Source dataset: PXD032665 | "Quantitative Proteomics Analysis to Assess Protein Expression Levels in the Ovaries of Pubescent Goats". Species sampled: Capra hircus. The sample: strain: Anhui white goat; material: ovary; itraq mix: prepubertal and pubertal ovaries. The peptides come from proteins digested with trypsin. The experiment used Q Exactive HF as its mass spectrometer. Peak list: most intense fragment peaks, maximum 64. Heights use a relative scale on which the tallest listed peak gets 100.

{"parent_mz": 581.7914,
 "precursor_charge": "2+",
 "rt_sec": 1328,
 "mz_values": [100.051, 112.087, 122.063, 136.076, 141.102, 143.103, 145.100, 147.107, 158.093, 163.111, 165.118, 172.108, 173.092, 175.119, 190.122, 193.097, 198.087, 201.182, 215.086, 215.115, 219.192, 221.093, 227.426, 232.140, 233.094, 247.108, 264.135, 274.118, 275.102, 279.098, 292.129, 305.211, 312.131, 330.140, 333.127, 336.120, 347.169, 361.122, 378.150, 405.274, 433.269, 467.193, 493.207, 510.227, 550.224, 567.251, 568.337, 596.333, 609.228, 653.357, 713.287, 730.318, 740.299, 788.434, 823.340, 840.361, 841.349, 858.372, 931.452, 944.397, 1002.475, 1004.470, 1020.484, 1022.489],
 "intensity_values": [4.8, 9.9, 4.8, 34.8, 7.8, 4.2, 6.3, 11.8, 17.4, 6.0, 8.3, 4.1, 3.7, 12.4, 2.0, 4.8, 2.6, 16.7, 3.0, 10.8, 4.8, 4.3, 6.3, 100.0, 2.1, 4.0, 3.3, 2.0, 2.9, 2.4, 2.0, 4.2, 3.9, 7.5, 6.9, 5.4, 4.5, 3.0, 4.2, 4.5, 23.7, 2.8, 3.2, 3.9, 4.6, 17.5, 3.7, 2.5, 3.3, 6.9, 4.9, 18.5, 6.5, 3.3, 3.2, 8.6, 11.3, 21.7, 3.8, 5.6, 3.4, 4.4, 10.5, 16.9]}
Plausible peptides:
1) [+304.2054]-QYGYDGR, 99%
Modifications: an iTRAQ 8-plex tag on the N-terminus; Elemental formula: C44[13C]7H75N14[15N]O16; Theoretical neutral mass: 1161.5721 Da; Matched intensity: 58%; Backbone bonds with an ion: 6 of 6; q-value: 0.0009
Peak annotations:
- 175.12: y1
- 232.14: y2
- 347.17: y3
- 510.23: y4
- 567.25: y5
- 730.32: y6
- 433.27: b1
- 596.33: b2
- 653.36: b3
- 931.45: b5
- 158.09: y1-NH3
- 215.12: y2-NH3
- 330.14: y3-NH3
- 493.21: y4-NH3
- 247.11: y4-NH3 2+
- 550.22: y5-NH3
- 713.29: y6-NH3
- 405.27: a1
- 568.34: a2
- 193.10: int. YG-CO
- 221.09: int. YG
- 279.10: int. YD
- 336.12: int. GYD
- 112.09: imm. R-NH3
- 136.08: imm. Y
- 305.21: cleaved tag